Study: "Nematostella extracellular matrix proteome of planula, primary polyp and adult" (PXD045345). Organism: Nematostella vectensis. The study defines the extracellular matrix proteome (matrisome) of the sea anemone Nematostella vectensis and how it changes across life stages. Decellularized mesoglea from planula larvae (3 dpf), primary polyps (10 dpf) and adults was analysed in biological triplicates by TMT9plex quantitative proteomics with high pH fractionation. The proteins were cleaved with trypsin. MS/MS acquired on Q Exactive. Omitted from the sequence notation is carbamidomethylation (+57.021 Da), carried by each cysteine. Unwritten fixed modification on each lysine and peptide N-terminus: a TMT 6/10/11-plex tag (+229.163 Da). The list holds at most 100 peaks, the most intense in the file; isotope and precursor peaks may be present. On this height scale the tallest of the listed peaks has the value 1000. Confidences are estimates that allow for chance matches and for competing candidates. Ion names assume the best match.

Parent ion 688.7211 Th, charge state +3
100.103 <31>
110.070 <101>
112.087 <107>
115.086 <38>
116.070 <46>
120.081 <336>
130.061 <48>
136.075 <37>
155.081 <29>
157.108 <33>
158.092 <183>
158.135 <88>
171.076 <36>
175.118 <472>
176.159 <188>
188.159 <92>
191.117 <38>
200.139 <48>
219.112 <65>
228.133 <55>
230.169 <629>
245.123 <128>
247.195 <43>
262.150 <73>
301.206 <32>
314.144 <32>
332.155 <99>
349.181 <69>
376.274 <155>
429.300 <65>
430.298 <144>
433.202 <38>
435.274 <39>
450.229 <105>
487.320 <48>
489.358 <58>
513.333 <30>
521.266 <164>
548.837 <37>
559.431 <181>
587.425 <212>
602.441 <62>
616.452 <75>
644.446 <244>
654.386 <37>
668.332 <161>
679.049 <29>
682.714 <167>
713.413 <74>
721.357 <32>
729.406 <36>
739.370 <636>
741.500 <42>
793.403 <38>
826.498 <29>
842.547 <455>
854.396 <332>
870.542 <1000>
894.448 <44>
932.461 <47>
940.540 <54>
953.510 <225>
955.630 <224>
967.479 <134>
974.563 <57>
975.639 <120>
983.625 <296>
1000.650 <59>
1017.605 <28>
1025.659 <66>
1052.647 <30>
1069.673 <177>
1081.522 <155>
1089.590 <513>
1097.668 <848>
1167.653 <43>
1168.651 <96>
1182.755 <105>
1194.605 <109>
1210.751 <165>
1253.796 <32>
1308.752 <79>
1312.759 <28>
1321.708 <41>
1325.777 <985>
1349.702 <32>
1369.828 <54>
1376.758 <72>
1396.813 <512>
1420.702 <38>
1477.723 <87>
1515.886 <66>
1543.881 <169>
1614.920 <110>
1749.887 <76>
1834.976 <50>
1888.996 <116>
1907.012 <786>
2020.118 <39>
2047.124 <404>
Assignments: 112.087 (immonium R-NH3); 120.081 (immonium F); 155.081 (internal GP); 157.108 (y1-H2O); 158.092 (y1-NH3); 175.118 (y1); 191.117 (internal AF-CO); 200.139 (internal LN-CO); 219.112 (internal AF); 228.133 (internal LN); 230.169 (whole tag); 245.123 (y2-NH3); 262.150 (y2); 332.155 (y3-NH3); 349.181 (y3); 433.202 (y4-NH3); 450.229 (y4); 521.266 (y5); 559.431 (a1); 587.425 (b1); 616.452 (a2); 644.446 (b2); 654.386 (b8-H2O^2); 668.332 (y6); 682.714 (prec-H2O^3); 721.357 (y7-H2O); 739.370 (y7); 741.500 (b3); 842.547 (a4); 854.396 (y8); 870.542 (b4); 955.630 (a5); 967.479 (y9); 983.625 (b5); 1069.673 (a6); 1081.522 (y10); 1097.668 (b6); 1182.755 (a7); 1194.605 (y11); 1210.751 (b7); 1308.752 (b8-NH3); 1325.777 (b8); 1396.813 (b9); 1420.702 (y13); 1477.723 (y14); 1515.886 (a10); 1543.881 (b10); 1614.920 (b11)
Candidate peptides: {"KGPELNLDAFATSSR": "99%"}
Formula: C85[13C]8H152N22[15N]2O28 | Monoisotopic mass: 2063.1417 Da | Error: -0.1 ppm | Explained intensity: 69% | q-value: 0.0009 | Neutral mass: 2063.141 Da | Stretches of unproven order: none